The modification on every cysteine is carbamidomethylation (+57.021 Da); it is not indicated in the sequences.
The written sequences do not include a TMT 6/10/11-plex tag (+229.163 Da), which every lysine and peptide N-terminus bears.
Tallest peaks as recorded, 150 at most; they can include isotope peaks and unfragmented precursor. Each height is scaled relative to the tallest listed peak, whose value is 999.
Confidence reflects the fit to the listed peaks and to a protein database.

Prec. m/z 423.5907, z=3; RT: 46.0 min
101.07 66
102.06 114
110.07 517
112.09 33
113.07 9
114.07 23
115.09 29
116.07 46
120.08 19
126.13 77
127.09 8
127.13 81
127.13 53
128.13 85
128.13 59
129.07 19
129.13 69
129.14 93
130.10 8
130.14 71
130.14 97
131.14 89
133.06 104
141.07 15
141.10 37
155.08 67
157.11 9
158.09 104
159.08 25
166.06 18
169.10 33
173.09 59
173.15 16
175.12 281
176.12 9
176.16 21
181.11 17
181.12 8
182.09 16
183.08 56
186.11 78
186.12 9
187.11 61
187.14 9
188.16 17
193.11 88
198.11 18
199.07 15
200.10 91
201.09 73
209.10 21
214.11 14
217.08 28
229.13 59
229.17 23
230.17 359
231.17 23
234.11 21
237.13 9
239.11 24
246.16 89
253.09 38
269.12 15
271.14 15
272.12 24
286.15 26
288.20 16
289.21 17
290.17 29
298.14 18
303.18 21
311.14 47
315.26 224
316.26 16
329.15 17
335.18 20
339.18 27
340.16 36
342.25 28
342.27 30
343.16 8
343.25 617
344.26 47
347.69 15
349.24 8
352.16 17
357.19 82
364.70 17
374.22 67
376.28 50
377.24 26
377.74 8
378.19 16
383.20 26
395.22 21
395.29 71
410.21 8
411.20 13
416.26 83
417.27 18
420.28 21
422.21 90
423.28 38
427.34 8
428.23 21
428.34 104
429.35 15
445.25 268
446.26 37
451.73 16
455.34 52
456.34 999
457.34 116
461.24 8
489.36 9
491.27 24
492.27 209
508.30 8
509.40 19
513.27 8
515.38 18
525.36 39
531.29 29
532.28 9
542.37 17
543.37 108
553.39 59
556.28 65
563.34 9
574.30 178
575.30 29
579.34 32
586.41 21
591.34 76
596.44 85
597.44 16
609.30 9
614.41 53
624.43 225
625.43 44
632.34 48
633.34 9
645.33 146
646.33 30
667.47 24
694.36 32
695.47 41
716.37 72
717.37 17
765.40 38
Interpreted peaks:
mz,ion
175.12,y(1)
246.16,y(2)
374.22,y(3)
445.25,y(4)
574.30,y(5)
645.33,y(6)
716.37,y(7)
343.25,b(1)
456.34,b(2)
553.39,b(3)
624.43,b(4)
695.47,b(5)
157.11,y(1)-18
158.09,y(1)-17
229.13,y(2)-17
357.19,y(3)-17
428.23,y(4)-17
556.28,y(5)-18
315.26,a(1)
428.34,a(2)
596.44,a(4)
667.47,a(5)
141.10,internal PA-28
169.10,internal PA
173.09,internal AE-28
183.08,internal AE-18
200.10,internal AQ
201.09,internal AE
271.14,internal AQA
272.12,internal AAE
311.14,internal EAQ-18
329.15,internal EAQ
343.16,internal AAEA
101.07,imm Q
102.06,imm E
112.09,imm R-17
230.17,cleaved tag
126.13,tag reporter
127.13,tag reporter
127.13,tag reporter
128.13,tag reporter
128.13,tag reporter
129.13,tag reporter
129.14,tag reporter
130.14,tag reporter
130.14,tag reporter
131.14,tag reporter
176.12,y(1) iso1
231.17,cleaved tag iso1
316.26,a(1) iso1
344.26,b(1) iso1
429.35,a(2) iso1
446.26,y(4) iso1
457.34,b(2) iso1
575.30,y(5) iso1
597.44,a(4) iso1
625.43,b(4) iso1
646.33,y(6) iso1
717.37,y(7) iso1
Top candidate: LLPAAEAQAR 99%
Mods: only the fixed ones | Molecular formula: C53[13C]4H98N15[15N]O16 | Intensity explained: 65% | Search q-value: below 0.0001 | Taxon: Mus musculus | Neutral mass: 1267.750 Da | Residues whose order the peaks leave open: none

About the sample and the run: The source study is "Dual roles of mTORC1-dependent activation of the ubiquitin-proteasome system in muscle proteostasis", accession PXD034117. The sample was taken from Mus musculus. Sample details: material: skeletal muscle. The proteins were cleaved with trypsin. Measurements were performed with Q Exactive HF as the instrument.